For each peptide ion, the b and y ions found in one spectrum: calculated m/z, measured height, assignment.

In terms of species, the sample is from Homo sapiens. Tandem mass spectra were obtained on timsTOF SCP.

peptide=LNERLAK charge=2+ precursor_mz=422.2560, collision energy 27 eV
357.177 33 b3
487.335 77 y4
513.278 54 b4
616.378 29 y5
626.362 50 b5
697.399 24 b6
730.421 100 y6

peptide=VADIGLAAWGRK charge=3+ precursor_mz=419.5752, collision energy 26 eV
286.140 82 b3
360.235 80 y3
399.224 8 b4
429.751 73 y8++
456.245 45 b5
486.293 100 y9++
546.315 69 y4
569.329 56 b6
579.325 68 y11++
617.352 74 y5
688.389 68 y6
801.473 51 y7
858.494 80 y8
971.578 30 y9
1086.605 17 y10

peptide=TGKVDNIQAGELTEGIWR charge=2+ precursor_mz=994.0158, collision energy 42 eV
361.198 75 y2
501.267 76 b5
728.394 51 b7
856.452 100 b8
874.478 87 y7
927.489 31 b9
984.511 81 b10
1259.638 64 y11

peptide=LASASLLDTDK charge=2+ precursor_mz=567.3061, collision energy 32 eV
272.160 27 b3
363.187 22 y3
430.230 24 b5
478.214 56 y4
591.298 100 y5
704.383 23 y6
791.415 26 y7
862.452 9 y8
949.484 21 y9
1020.521 31 y10

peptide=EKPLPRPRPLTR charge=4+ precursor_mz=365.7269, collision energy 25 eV
448.283 67 y7++
468.282 34 b4
486.303 87 y4
487.798 47 b8++
496.809 100 y8++
553.351 43 y9++
592.867 39 b10++
601.878 35 y10++
643.391 35 b11++
721.436 37 b6
739.457 45 y6

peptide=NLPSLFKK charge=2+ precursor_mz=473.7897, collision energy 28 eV
275.208 27 y2
325.187 46 b3
422.276 27 y3
525.303 40 b5
535.360 47 y4
622.392 35 y5
719.445 100 y6
832.529 20 y7

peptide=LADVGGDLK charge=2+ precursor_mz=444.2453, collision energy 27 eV
260.197 54 y2
300.155 62 b3
375.224 61 y3
432.245 42 y4
489.267 30 y5
513.267 57 b6
588.335 73 y6
628.294 35 b7
703.362 72 y7
741.378 39 b8
774.399 100 y8

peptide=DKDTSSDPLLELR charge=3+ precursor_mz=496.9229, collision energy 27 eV
417.246 100 y3
530.330 93 y4
601.283 85 b11++
643.414 15 y5
740.466 22 y6
749.295 74 b7

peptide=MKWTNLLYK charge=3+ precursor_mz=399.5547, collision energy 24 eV
423.260 100 y3
446.222 74 b3
533.308 9 y8++
536.344 77 y4
547.270 58 b4
774.397 75 b6

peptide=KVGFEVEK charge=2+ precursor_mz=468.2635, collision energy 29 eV
276.155 48 y2
375.224 54 y3
432.261 44 b4
504.266 43 y4
561.303 54 b5
651.335 15 y5
660.372 33 b6
708.356 100 y6
789.414 30 b7
807.425 42 y7

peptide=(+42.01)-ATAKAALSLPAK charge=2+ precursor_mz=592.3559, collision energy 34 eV
315.203 100 y3
414.235 47 b4
428.287 36 y4
485.272 33 b5
515.319 26 y5
556.309 30 b6
628.403 39 y6
699.440 42 y7
756.425 30 b8
770.477 44 y8
869.509 32 b9

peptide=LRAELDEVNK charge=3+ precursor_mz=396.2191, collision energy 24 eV
261.156 65 y2
270.192 36 b2
292.182 38 b5++
341.230 33 b3
360.224 36 y3
470.272 100 b4
489.267 68 y4
583.356 24 b5
604.294 42 y5
698.383 44 b6
717.378 30 y6
827.426 26 b7